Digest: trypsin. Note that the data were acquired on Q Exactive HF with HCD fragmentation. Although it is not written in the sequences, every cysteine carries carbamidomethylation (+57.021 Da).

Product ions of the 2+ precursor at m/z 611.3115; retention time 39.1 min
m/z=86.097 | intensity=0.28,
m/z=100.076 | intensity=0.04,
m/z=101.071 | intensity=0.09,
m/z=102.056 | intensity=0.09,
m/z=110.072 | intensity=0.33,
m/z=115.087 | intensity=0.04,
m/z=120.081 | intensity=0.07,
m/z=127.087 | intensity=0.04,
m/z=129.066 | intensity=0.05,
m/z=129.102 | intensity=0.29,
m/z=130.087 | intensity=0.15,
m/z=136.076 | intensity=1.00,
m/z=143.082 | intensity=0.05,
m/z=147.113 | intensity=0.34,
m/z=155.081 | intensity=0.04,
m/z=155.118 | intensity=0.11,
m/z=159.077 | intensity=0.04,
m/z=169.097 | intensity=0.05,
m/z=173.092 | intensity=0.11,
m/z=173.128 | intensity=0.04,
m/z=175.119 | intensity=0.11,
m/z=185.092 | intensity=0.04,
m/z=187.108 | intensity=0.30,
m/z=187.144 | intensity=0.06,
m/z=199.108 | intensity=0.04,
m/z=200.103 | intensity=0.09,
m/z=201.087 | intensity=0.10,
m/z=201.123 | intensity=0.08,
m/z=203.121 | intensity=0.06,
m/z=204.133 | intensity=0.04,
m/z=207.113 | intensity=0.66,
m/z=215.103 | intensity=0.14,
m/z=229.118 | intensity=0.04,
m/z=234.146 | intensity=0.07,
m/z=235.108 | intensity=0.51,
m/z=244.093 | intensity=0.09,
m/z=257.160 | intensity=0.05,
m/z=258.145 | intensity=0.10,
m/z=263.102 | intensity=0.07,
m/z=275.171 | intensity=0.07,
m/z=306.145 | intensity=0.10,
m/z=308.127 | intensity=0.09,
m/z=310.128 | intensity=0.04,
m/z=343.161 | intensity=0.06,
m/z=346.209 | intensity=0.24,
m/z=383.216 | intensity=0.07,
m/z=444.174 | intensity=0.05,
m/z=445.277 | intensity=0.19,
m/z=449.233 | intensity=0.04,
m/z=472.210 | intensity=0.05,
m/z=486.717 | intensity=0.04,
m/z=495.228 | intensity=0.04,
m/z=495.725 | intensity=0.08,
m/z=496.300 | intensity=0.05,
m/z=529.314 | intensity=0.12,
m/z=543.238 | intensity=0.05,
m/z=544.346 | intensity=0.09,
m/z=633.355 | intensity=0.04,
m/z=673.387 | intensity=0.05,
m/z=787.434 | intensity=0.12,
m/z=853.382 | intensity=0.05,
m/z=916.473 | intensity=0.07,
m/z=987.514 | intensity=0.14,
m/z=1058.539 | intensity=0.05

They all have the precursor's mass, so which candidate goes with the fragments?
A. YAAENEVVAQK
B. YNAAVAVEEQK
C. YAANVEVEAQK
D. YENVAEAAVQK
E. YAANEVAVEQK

Choice A (YAAENEVVAQK). The b and y ion matches total 12 for A, 3 for B, 8 for C, 4 for D and 8 for E.

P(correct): 99%
Peak identities: 147.113 y1+; 275.171 y2+; 346.209 y3+; 445.277 y4+; 544.346 y5+; 673.387 y6+; 787.434 y7+; 916.473 y8+; 987.514 y9+; 1058.539 y10+; 235.108 b2+; 306.145 b3+; 129.102 y1-H2O+; 130.087 y1-NH3+; 257.160 y2-H2O+; 258.145 y2-NH3+; 207.113 a2+; 115.087 int(AA-CO); 143.082 int(AA); 173.092 int(AE-CO); 200.103 int(AQ); 201.087 int(AE); 201.123 int(EV-CO); 229.118 int(EV); 244.093 int(EN); 343.161 int(NEV); 444.174 int(AENE); 101.071 imm(Q); 102.056 imm(E); 136.076 imm(Y)